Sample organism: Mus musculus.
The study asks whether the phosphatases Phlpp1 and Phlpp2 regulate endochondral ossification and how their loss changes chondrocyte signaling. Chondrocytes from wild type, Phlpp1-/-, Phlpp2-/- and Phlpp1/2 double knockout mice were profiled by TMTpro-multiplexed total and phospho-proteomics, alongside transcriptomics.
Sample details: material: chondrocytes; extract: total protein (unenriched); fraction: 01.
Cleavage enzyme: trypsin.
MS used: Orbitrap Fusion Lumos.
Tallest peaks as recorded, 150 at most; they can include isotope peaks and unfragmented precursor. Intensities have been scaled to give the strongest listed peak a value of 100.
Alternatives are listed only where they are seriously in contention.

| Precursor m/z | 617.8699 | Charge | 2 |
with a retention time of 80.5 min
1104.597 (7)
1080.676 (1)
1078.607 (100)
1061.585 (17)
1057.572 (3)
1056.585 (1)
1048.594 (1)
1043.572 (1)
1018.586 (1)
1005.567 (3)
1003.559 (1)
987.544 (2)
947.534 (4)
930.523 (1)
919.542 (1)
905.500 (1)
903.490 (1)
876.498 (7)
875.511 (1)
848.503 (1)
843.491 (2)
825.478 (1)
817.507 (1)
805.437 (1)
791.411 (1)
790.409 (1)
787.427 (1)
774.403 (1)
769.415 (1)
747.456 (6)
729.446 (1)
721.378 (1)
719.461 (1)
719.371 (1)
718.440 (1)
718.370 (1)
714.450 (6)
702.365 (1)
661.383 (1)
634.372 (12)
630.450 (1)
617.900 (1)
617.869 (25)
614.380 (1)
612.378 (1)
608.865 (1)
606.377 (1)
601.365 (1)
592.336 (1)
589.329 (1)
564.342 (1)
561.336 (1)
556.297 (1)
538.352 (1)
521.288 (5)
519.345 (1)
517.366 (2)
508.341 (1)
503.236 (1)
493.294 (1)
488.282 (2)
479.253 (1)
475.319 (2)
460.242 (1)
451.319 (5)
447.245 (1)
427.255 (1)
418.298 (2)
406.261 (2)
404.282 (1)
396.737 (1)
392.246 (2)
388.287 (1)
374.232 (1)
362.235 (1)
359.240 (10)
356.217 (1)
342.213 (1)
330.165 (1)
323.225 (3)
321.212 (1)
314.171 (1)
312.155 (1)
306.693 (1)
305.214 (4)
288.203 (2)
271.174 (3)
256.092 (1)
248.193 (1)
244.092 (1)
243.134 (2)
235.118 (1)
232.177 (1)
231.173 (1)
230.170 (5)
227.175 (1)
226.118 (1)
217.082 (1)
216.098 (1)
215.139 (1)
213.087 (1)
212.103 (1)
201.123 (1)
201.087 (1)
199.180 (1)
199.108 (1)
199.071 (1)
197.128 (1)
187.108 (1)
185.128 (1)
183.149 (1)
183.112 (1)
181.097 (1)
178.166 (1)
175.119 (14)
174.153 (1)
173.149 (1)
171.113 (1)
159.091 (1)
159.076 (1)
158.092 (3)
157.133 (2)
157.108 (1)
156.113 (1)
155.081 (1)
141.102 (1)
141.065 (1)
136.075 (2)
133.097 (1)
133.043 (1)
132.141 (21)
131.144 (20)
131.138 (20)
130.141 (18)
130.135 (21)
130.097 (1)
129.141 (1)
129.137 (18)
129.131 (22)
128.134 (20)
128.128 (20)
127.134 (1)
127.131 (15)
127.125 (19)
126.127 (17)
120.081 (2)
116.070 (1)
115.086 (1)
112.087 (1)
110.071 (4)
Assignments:
- y1+, 175.12
- y2+, 288.20
- y3+, 359.24
- y4+, 488.28
- y5+, 601.37
- y6+, 714.45
- y7+, 843.49
- b1+, 392.25
- b2+, 521.29
- b3+, 634.37
- b4+, 747.46
- b5+, 876.50
- b6+, 947.53
- y1-H2O+, 157.11
- y1-NH3+, 158.09
- y2-NH3+, 271.17
- y3-NH3+, 342.21
- y7-H2O+, 825.48
- b4-H2O+, 729.45
- a2+, 493.29
- a3+, 606.38
- a4+, 719.46
- a5+, 848.50
- a6+, 919.54
- p-H2O++, 608.87
- p++, 617.87
- int. IEA, 314.17
- int. ELI, 356.22
- int. LIEA, 427.26
- imm. R-NH3, 112.09
- intact tag, 305.21
- reporter ion, 126.13
- reporter ion, 127.13
- reporter ion, 127.13
- reporter ion, 127.13
- reporter ion, 128.13
- reporter ion, 128.13
- reporter ion, 129.13
- reporter ion, 129.14
- reporter ion, 129.14
- reporter ion, 130.14
- reporter ion, 130.14
- reporter ion, 131.14
- reporter ion, 131.14
- reporter ion, 132.14
Plausible peptides:
  [TMTpro]-SELIEAIR | 99%
Bond coverage: 7 of 7
Observed mass: 1233.725 Da
Order not shown by the fragments: none
Probable second peptide in the scan: [TMTpro]-TPGTGSLAAAVETASGR/3 at m/z 617.34, with b4+ 661.38, y7+ 719.37, y8+ 790.41, b6+ 805.44